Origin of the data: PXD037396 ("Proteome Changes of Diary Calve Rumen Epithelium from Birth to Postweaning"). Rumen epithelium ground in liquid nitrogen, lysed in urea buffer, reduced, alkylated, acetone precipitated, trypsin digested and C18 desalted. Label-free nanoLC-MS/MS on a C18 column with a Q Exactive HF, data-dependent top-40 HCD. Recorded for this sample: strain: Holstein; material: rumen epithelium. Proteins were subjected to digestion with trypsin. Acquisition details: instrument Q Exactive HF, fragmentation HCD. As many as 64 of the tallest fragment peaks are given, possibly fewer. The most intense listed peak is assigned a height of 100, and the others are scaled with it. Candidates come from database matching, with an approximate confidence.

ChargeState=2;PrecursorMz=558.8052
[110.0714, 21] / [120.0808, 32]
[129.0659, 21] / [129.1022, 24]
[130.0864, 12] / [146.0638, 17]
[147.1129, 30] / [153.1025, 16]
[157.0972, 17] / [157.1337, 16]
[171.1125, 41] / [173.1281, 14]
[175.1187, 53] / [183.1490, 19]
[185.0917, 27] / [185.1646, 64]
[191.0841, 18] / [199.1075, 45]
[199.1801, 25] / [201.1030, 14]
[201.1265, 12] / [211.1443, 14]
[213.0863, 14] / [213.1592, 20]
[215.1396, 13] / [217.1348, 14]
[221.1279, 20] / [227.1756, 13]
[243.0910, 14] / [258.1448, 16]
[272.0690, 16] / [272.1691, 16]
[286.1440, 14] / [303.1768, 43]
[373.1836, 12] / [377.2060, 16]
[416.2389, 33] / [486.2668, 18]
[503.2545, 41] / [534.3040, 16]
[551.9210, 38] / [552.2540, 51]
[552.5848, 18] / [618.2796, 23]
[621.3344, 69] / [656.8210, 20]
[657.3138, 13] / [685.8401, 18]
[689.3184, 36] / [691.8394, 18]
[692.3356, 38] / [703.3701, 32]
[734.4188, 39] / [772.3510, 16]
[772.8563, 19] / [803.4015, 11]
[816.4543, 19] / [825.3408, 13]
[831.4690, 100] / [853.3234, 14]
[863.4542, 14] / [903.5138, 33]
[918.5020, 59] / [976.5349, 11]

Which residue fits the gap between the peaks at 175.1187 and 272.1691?
The match is proline (P): gap 97.0504, residue mass 97.0528.

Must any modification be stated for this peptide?
No, nothing to report.

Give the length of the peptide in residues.
Residue count: 10.

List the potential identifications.
  TPSPLSYVPR: 0.99

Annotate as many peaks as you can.
171.1125 a2, 175.1187 y1, 199.1075 b2, 258.1448 a3, 272.1691 y2, 416.2389 y7++, 534.3040 y4, 621.3344 y5, 734.4188 y6, 831.4690 y7, 918.5020 y8

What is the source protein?
UDP glycosyltransferase 1 family polypeptide A4 (UGT1A4, Q3HUQ6), residues 117 to 126 (shared; other genes: 1).